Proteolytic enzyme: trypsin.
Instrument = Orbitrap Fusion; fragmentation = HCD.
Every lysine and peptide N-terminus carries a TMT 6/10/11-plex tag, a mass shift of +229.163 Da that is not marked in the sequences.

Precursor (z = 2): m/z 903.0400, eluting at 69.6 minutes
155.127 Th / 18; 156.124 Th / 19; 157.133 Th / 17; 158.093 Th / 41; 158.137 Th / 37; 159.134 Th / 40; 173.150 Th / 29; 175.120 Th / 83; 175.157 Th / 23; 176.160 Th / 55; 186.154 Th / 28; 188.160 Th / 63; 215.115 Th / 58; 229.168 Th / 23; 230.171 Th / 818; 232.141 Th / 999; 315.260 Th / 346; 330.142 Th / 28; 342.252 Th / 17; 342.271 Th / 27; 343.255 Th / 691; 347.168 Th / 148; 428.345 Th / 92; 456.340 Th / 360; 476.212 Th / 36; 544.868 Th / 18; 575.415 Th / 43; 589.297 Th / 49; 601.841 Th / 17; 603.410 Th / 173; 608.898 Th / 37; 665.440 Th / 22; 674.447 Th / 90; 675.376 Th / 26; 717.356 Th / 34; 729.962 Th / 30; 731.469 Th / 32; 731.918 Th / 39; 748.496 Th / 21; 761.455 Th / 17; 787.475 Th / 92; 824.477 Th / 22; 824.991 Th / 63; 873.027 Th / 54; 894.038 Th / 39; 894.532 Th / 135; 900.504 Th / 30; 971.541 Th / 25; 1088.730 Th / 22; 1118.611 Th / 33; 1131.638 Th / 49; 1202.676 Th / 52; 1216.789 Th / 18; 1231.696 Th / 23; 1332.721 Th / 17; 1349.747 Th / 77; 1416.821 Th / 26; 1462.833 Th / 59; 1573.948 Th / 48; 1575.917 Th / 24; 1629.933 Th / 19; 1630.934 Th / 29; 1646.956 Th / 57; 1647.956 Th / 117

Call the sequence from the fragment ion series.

With m/z 903.0400 and charge 2+, the precursor has a neutral mass of 1804.065 Da.

y ions in order from the C-terminus, measured from water plus a proton (19.018):
y1 175.120: +156.102 = R
y2 232.141: +57.021 = G
y3 347.168: +115.027 = D
y4 476.212: +129.044 = E
y5 589.297: +113.085 = L/I
y6 717.356: +128.059 = Q
y8 1131.638: +414.282 = maybe G + K(+229.16); order not shown
y9 1202.676: +71.038 = A
y10 1349.747: +147.071 = F
y11 1462.833: +113.086 = L/I
Last y ion to whole peptide (MH+): 342.24 = L/I with the terminal +229.16

b-ion series, N-terminus onward, starting at 1.007 (a proton):
b1 343.255: +342.248 = L/I with the terminal +229.16
b2 456.340: +113.085 = L/I
b3 603.410: +147.070 = F
b4 674.447: +71.037 = A
b5 731.469: +57.022 = G
b6 1088.730: +357.261 = K(+229.16)
b7 1216.789: +128.059 = Q
b? 1573.948: +357.159 = unidentified residues
Remaining mass between the last b ion and MH+ - H2O: 213.11 = maybe G + R, or N + V; order not shown

Answer: the peptide is LIFAGKQLEDGR, with calculated mass 1804.061 Da. Caveat: nothing in these steps tells L from I.

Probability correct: 99%
Ion assignments: 158.093 y_1-NH3, 175.120 y_1, 215.115 y_2-NH3, 230.171 cleaved tag, 232.141 y_2, 315.260 a_1, 330.142 y_3-NH3, 343.255 b_1, 347.168 y_3, 428.345 a_2, 456.340 b_2, 476.212 y_4, 544.868 b_6^2, 575.415 a_3, 589.297 y_5, 601.841 y_9^2, 603.410 b_3, 608.898 b_7^2, 665.440 b_8^2, 674.447 b_4, 675.376 y_10^2, 717.356 y_6, 729.962 b_9^2, 731.469 b_5, 731.918 y_11^2, 787.475 b_10^2, 894.038 parent-H2O^2, 894.532 parent-NH3^2, 1088.730 b_6, 1131.638 y_8, 1202.676 y_9, 1216.789 b_7, 1332.721 y_10-NH3, 1349.747 y_10, 1462.833 y_11, 1573.948 b_10